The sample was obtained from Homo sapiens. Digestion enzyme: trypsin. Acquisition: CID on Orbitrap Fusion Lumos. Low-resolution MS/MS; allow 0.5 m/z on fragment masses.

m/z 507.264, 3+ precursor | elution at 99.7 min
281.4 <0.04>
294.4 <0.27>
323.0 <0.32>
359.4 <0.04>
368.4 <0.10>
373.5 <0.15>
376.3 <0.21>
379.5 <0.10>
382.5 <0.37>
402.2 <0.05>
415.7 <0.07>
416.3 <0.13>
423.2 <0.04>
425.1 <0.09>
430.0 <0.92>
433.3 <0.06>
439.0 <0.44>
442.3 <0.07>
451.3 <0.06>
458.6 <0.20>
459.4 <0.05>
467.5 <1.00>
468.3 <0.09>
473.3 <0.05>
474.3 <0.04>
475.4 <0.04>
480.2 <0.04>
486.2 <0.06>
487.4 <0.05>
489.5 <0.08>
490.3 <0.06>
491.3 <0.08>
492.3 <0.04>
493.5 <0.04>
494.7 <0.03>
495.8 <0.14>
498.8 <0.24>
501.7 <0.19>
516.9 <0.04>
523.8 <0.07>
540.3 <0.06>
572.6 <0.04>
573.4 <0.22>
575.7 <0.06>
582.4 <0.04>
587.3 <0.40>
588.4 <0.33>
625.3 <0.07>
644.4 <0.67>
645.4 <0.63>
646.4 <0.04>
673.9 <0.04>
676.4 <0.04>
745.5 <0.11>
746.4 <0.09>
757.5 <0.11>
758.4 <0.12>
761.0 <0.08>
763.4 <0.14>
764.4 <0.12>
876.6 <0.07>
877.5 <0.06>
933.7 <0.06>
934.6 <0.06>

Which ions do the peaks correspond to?
587.3 y4
294.4 y4^2
644.4 y5 +G
323.0 y5^2
757.5 y6 +L
379.5 y6^2
676.4 b4
763.4 b5 +S
382.5 b5^2
876.6 b6 +L
439.0 b6^2
933.7 b7 +G
467.5 b7^2
473.3 y3-NH3
745.5 b5-H2O
373.5 b5-H2O^2
430.0 b6-H2O^2
501.7 parent-H2O^3

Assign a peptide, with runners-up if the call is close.
1) (tmt)-ALM(ox)DSLGPEWR, confident

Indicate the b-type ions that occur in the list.
b4, b5, b6 and b7.

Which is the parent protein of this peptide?
Mitochondrial import receptor subunit TOM34 (TOMM34, Q15785), residues 131 to 141.

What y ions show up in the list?
y4, y5 and y6.

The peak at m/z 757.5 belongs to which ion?
At m/z 757.5 the ion is y6, which denotes the last 6 residues (LGPEWR), charge 1+.